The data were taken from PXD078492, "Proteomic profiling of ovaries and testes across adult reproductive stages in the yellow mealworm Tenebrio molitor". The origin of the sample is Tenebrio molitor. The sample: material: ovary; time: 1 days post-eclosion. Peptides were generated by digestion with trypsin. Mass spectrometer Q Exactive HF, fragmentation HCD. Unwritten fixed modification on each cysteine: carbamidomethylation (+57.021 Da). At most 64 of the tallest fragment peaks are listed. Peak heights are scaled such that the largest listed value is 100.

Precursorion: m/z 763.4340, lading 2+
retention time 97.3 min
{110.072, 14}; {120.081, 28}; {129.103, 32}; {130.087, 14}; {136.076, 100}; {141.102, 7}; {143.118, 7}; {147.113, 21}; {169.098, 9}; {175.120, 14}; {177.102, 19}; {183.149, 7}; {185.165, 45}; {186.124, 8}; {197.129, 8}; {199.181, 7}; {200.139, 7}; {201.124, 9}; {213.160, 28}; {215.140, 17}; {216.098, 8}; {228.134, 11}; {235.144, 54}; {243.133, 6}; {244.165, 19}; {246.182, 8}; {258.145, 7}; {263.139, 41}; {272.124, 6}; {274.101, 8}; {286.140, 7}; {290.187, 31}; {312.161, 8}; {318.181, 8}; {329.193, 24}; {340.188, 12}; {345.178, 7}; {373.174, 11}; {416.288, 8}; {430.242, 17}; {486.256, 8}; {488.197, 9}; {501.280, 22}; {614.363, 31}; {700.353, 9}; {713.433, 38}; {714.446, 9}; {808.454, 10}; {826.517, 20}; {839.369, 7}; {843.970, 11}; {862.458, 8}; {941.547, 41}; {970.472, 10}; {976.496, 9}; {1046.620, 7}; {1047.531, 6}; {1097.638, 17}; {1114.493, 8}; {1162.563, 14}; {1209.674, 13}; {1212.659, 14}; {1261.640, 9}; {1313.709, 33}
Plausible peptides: {"IVTDGVDIVIATPGR": "99%"}
Elemental formula: C67H116N18O22; Mass error: +1.5 ppm; Backbone bonds with an ion: 12 of 14; Source protein: RNA helicase (GEV33_013566, A0A8J6H8I4); Residues: 366-380; Protein's organism: Tenebrio molitor; Observed mass: 1524.853 Da
Peak annotations:
{110.072, 14} n/a; {120.081, 28} n/a; {129.103, 32} n/a; {130.087, 14} n/a; {136.076, 100} n/a; {141.102, 7} n/a; {143.118, 7} n/a; {147.113, 21} n/a; {169.098, 9} n/a; {175.120, 14} y(1); {177.102, 19} n/a; {183.149, 7} n/a; {185.165, 45} a(2); {186.124, 8} n/a; {197.129, 8} n/a; {199.181, 7} n/a; {200.139, 7} n/a; {201.124, 9} n/a; {213.160, 28} b(2); {215.140, 17} n/a; {216.098, 8} n/a; {228.134, 11} n/a; {235.144, 54} n/a; {243.133, 6} n/a; {244.165, 19} n/a; {246.182, 8} n/a; {258.145, 7} n/a; {263.139, 41} n/a; {272.124, 6} DGV internal; {274.101, 8} n/a; {286.140, 7} n/a; {290.187, 31} n/a; {312.161, 8} n/a; {318.181, 8} n/a; {329.193, 24} y(3); {340.188, 12} n/a; {345.178, 7} n/a; {373.174, 11} VTDG internal; {416.288, 8} n/a; {430.242, 17} y(4); {486.256, 8} b(5); {488.197, 9} n/a; {501.280, 22} y(5); {614.363, 31} y(6); {700.353, 9} b(7); {713.433, 38} y(7); {714.446, 9} n/a; {808.454, 10} n/a; {826.517, 20} y(8); {839.369, 7} n/a; {843.970, 11} n/a; {862.458, 8} n/a; {941.547, 41} y(9); {970.472, 10} n/a; {976.496, 9} n/a; {1046.620, 7} n/a; {1047.531, 6} n/a; {1097.638, 17} y(11); {1114.493, 8} n/a; {1162.563, 14} n/a; {1209.674, 13} n/a; {1212.659, 14} y(12); {1261.640, 9} n/a; {1313.709, 33} y(13)